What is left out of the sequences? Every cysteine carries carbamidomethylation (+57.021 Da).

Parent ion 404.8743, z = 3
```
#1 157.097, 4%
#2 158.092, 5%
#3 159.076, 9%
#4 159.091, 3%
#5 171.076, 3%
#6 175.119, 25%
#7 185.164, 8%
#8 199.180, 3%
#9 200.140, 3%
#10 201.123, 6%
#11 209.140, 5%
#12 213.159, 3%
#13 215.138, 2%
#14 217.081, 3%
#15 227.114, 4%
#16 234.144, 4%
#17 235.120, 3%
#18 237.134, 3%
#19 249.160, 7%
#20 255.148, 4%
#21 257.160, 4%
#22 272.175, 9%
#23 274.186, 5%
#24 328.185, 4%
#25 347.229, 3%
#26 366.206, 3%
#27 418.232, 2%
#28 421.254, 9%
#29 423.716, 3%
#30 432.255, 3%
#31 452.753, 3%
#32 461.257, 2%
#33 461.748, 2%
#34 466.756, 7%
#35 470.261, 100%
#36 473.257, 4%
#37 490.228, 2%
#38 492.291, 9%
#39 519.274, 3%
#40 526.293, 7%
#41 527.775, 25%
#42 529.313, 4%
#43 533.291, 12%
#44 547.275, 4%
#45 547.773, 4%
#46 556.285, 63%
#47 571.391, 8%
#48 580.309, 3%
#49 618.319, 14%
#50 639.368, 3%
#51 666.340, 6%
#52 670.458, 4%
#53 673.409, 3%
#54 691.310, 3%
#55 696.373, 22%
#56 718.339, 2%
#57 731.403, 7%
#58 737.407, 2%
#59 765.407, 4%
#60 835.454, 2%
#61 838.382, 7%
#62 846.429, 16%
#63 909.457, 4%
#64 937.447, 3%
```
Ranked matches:
  TGDSRGFAFVR (0.99)
Precursor error: -3.0 ppm; Bonds covered: 7 of 10; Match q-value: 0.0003; Residues the ladder does not order: S4-F7
Ions assigned: 158.09 = y1-17; 159.08 = b2; 175.12 = y1; 257.16 = y2-17; 274.19 = y2; 418.23 = y7-17(2+); 421.25 = y3; 461.26 = y8-18(2+); 461.75 = y8-17(2+); 470.26 = y8(2+); 492.29 = y4; 527.78 = y9(2+); 547.28 = y10-18(2+); 547.77 = y10-17(2+); 556.29 = y10(2+); 835.45 = y7-17

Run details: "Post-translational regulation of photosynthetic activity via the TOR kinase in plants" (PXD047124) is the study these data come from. The sample originates from Nicotiana benthamiana. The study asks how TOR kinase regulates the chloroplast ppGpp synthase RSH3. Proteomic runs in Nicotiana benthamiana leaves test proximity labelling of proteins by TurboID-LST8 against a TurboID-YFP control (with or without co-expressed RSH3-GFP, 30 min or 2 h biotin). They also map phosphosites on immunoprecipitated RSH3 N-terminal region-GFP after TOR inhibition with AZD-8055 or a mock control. Sample details: material: leaf; treatment: vehicle (DMSO). Cleaved with trypsin. Instrument: Q Exactive; fragmentation: HCD.